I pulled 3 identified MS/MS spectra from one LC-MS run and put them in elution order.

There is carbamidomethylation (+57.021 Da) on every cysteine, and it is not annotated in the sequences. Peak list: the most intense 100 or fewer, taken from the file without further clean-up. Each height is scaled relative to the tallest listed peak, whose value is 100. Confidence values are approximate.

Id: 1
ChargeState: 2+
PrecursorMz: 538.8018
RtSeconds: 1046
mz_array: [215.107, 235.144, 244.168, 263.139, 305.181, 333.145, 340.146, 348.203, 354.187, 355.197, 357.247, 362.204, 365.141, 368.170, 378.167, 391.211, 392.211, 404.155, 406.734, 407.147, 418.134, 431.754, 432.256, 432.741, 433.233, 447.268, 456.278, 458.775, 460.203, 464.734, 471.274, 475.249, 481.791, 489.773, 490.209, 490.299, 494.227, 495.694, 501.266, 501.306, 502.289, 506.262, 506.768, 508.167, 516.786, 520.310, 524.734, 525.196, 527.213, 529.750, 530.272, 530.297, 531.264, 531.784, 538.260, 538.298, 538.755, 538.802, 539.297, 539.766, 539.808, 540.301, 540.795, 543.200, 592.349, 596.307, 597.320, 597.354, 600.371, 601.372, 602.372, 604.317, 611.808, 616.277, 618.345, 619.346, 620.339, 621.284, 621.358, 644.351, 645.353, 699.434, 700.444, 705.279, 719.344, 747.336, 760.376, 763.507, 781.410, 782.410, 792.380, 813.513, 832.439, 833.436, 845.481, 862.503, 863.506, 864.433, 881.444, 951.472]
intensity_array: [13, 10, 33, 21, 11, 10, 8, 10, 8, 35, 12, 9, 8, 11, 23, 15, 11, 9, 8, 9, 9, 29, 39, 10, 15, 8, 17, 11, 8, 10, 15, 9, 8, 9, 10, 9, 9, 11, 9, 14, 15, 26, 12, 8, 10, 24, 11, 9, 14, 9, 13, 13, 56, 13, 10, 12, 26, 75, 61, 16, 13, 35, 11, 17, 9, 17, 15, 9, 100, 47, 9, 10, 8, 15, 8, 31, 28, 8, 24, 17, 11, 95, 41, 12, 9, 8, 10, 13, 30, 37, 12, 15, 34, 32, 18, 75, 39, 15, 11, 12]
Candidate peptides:
1) DVYVVKEPK (0.99)
Modified residues: none | Chemical formula: C50H81N11O15 | Precursor error: -2.1 ppm | Matched intensity: 35%
Assigned peaks:
m/z 600.371: y5+
m/z 699.434: y6+
m/z 862.503: y7+
m/z 538.802: p++
m/z 601.372: y5+ M+1
m/z 700.444: y6+ M+1
m/z 863.506: y7+ M+1
m/z 355.197: y3-H2O+
m/z 244.168: y2+
m/z 431.754: y7++
m/z 378.167: b3+
m/z 845.481: y7-NH3+
m/z 501.306: y4+
m/z 215.107: b2+
m/z 530.297: p-NH3++
m/z 602.372: y5+ M+2
m/z 490.299: internal YVVK

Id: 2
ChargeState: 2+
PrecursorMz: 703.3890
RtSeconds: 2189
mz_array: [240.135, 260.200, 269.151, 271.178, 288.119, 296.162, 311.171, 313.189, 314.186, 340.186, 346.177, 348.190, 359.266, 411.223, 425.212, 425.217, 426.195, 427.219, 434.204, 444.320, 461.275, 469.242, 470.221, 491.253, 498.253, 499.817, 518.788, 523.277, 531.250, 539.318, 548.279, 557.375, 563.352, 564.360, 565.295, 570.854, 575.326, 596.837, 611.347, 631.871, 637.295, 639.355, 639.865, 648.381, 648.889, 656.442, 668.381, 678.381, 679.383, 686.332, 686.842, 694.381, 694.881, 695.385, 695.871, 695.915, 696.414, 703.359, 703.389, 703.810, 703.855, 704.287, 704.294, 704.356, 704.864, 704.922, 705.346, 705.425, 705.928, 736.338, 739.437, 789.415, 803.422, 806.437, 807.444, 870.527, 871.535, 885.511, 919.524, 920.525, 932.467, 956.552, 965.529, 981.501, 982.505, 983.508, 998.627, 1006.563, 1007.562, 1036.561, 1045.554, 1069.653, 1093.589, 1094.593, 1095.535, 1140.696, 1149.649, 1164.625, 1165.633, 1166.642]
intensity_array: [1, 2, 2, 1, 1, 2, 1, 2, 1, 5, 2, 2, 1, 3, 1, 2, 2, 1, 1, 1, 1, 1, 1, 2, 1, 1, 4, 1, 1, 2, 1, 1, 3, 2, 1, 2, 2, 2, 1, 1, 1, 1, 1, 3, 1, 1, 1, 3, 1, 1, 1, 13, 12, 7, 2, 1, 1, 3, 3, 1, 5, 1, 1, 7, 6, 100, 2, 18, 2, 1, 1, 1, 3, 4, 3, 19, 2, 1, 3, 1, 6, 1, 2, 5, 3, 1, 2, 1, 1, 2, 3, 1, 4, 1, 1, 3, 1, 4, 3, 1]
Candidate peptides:
1) QLASSLQDGFVLK (0.99)
Modified residues: none | Chemical formula: C63H104N16O20 | Precursor error: +1.5 ppm | Matched intensity: 23%
Assigned peaks:
m/z 694.381: p-H2O++
m/z 694.881: p-H2O++ M+1
m/z 695.385: p-H2O++ M+2
m/z 806.437: y7+
m/z 1164.625: y11+
m/z 1093.589: y10+
m/z 807.444: y7+ M+1
m/z 678.381: y6+
m/z 703.389: p++
m/z 1165.633: y11+ M+1
m/z 919.524: y8+
m/z 563.352: y5+
m/z 296.162: b3-NH3+
m/z 564.360: y5+ M+1
m/z 260.200: y2+
m/z 313.189: b3+
m/z 679.383: y6+ M+1
m/z 1006.563: y9+
m/z 1166.642: y11+ M+2
m/z 920.525: y8+ M+1
m/z 359.266: y3+
m/z 470.221: b5-NH3+
m/z 1007.562: y9+ M+1
m/z 1094.593: y10+ M+1
m/z 469.242: b5-H2O+
m/z 789.415: y7-NH3+
m/z 639.355: y12++

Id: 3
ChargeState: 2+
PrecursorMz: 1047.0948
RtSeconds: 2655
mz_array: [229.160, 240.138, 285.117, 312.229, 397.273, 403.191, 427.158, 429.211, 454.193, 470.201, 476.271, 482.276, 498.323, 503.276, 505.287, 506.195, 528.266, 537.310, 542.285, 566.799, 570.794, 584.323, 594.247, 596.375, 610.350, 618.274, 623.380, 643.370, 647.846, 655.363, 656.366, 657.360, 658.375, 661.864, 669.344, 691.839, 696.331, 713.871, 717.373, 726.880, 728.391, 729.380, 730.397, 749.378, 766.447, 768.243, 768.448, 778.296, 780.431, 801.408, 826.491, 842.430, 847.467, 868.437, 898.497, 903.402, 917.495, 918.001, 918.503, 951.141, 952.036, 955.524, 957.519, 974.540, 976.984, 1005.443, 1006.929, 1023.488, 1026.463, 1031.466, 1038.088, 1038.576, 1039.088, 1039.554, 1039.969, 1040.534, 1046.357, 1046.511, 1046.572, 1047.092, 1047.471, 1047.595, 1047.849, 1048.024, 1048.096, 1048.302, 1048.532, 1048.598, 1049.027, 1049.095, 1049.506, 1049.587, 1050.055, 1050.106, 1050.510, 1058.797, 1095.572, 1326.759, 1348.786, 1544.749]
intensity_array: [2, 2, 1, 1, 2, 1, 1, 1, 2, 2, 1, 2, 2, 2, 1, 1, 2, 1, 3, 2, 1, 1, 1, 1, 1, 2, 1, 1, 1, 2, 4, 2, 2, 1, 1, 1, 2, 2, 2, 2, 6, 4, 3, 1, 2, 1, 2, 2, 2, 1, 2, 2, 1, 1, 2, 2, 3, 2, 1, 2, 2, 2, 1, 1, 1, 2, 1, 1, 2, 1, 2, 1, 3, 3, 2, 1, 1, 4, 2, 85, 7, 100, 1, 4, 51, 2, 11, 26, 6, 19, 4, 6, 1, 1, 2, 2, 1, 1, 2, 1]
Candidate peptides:
1) LAIVEELKELINPQENIK (0.99)
Modified residues: none | Chemical formula: C94H161N23O30 | Precursor error: -1.4 ppm | Matched intensity: 61%
Assigned peaks:
m/z 1047.595: p++ M+1
m/z 1047.092: p++
m/z 1048.096: p++ M+2
m/z 1048.598: p++ M+3
m/z 728.391: y6+
m/z 917.495: b16++
m/z 1348.786: b12-NH3+
m/z 397.273: b4+
m/z 898.497: y15++
m/z 503.276: y4+
m/z 955.524: y8+
m/z 918.001: b16++ M+1
m/z 655.363: b6+
m/z 842.430: y7+
m/z 768.448: b7+
m/z 1038.088: p-H2O++
m/z 918.503: b16++ M+2
m/z 1038.576: p-NH3++

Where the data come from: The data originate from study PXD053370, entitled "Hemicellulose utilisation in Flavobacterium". Sample organism: Flavobacterium sp. F52. Whole-cell proteomics of Flavobacterium strains grown on xyloglucan versus glucose as sole carbon source to identify the machinery for xyloglucan utilisation. Triplicate cultures were compared by label-free quantification, revealing an induced polysaccharide utilisation locus (XyGUL). Experimental condition: material: whole cells; medium: minimal A medium with glucose. The proteins had been digested by trypsin. Measurements were performed with Orbitrap Fusion as the instrument.